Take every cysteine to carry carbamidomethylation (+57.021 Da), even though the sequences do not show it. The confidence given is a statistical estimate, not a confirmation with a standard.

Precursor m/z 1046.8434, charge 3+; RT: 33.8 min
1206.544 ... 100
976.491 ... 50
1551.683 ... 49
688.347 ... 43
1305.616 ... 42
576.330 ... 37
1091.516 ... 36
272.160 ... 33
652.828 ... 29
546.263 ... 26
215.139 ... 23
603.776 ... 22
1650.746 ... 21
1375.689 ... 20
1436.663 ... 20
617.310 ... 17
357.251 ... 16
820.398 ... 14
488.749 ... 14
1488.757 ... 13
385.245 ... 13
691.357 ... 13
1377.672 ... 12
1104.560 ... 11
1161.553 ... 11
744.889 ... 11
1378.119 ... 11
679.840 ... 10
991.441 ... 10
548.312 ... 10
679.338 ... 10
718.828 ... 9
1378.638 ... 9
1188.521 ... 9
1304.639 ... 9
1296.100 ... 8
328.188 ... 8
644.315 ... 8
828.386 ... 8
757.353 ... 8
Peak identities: b2 at 215.139, b3 at 272.160, internal LVD at 328.188, a4 at 357.251, b4 at 385.245, y8^2 at 488.749, y9^2 at 546.263, b5 at 548.312, y4 at 576.330, y10^2 at 603.776, b11^2 at 617.310, b12-NH3^2 at 644.315, b12^2 at 652.828, b13-H2O^2 at 679.338, b13-NH3^2 at 679.840, b13^2 at 688.347, y5 at 691.357, y12^2 at 718.828, b14^2 at 744.889, y6 at 820.398, y9 at 1091.516, b10 at 1104.560, y10 at 1206.544, y23^2 at 1296.100, b12 at 1304.639, y11 at 1305.616, b13 at 1375.689, y12 at 1436.663, b14 at 1488.757, y13 at 1551.683, y14 at 1650.746
Ranking:
1) TLGLYGKDQQEAALVDMVN[Deamidated]DGVEDLRCK (almost certain, 99%)
Error: +2.4 ppm
Explained intensity: 84%
Bond coverage: 18 of 27
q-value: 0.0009
Residues the ladder does not order: T1-L2, G6-Q10, G21-V22, L25-K28

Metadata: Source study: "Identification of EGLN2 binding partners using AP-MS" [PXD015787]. The sample was taken from Homo sapiens. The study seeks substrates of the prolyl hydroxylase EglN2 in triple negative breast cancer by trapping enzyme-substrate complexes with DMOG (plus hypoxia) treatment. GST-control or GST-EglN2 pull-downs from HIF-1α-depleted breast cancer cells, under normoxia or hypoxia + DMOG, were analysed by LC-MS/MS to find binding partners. Recorded for this sample: material: cell lysate GST pull-down; extract: GST affinity purification, tryptic peptides. The protease used was trypsin. Which instrument and fragmentation? Q Exactive and HCD.